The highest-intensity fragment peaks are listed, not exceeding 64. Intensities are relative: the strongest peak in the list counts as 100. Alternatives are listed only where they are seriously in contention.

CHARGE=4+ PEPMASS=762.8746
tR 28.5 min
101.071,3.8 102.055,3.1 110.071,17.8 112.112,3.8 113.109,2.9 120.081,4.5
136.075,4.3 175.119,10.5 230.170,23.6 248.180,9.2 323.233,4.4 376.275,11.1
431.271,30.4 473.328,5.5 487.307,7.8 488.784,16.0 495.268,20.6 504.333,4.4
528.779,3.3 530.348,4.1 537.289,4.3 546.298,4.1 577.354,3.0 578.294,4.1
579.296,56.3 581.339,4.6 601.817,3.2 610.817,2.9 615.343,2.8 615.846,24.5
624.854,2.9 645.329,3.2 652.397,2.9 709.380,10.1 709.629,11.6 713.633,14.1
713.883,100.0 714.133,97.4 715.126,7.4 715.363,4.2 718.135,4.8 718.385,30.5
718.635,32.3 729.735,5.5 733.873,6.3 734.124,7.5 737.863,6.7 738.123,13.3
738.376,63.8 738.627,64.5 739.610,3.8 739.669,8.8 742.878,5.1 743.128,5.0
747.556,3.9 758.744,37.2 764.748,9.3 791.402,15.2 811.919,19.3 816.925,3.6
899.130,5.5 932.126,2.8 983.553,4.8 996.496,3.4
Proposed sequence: [TMT6plex]-FSDPQK[TMT6plex]S[Phospho]PVHS[Phospho]EDDSELK[TMT6plex]R
Est. probability: 0.99
PTMs: a TMT 6/10/11-plex tag on the N-terminus, a TMT 6/10/11-plex tag on K6, phosphorylation on S7, phosphorylation on S11 and a TMT 6/10/11-plex tag on K18 | Chemical formula: C117[13C]12H207N30[15N]3O47P2 | Error: +2.7 ppm | Share of listed intensity explained: 40% | Cleavages seen: 8 of 18 | Source protein: Palm2 and akap2 fusion isoform X1 (palm2akap2, A0AB32U0R7) | Protein positions: 448-466
Fragment matches:
101.071,3.8[Q immonium] 102.055,3.1[E immonium] 110.071,17.8[H immonium] 112.112,3.8[?] 113.109,2.9[?] 120.081,4.5[F immonium]
136.075,4.3[?] 175.119,10.5[y1] 230.170,23.6[tag ion] 248.180,9.2[?] 323.233,4.4[y3(2+)] 376.275,11.1[?]
431.271,30.4[y5(2+)] 473.328,5.5[?] 487.307,7.8[?] 488.784,16.0[y6(2+)] 495.268,20.6[?] 504.333,4.4[?]
528.779,3.3[?] 530.348,4.1[?] 537.289,4.3[y7-H2O(2+)] 546.298,4.1[y7(2+)] 577.354,3.0[?] 578.294,4.1[?]
579.296,56.3[b3] 581.339,4.6[b6(2+)] 601.817,3.2[y8-H2O(2+)] 610.817,2.9[y8(2+)] 615.343,2.8[?] 615.846,24.5[b7-H3PO4(2+)]
624.854,2.9[?] 645.329,3.2[y9-H3PO4(2+)] 652.397,2.9[?] 709.380,10.1[?] 709.629,11.6[?] 713.633,14.1[?]
713.883,100.0[?] 714.133,97.4[?] 715.126,7.4[?] 715.363,4.2[?] 718.135,4.8[?] 718.385,30.5[?]
718.635,32.3[?] 729.735,5.5[?] 733.873,6.3[?] 734.124,7.5[?] 737.863,6.7[?] 738.123,13.3[?]
738.376,63.8[precursor-H3PO4(4+)] 738.627,64.5[precursor-H3PO4(4+) M+1] 739.610,3.8[?] 739.669,8.8[?] 742.878,5.1[?] 743.128,5.0[?]
747.556,3.9[?] 758.744,37.2[?] 764.748,9.3[?] 791.402,15.2[?] 811.919,19.3[y12-H3PO4(2+)] 816.925,3.6[?]
899.130,5.5[?] 932.126,2.8[?] 983.553,4.8[?] 996.496,3.4[?]

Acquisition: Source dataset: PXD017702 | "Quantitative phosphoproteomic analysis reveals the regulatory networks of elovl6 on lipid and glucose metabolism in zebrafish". Sample species: Danio rerio. Experimental condition: material: liver; extract: IMAC phosphopeptide enrichment; tmt mix: wild type and elovl6 knockout livers. The digesting enzyme was trypsin. Precursors were fragmented using HCD; instrument: Q Exactive Plus.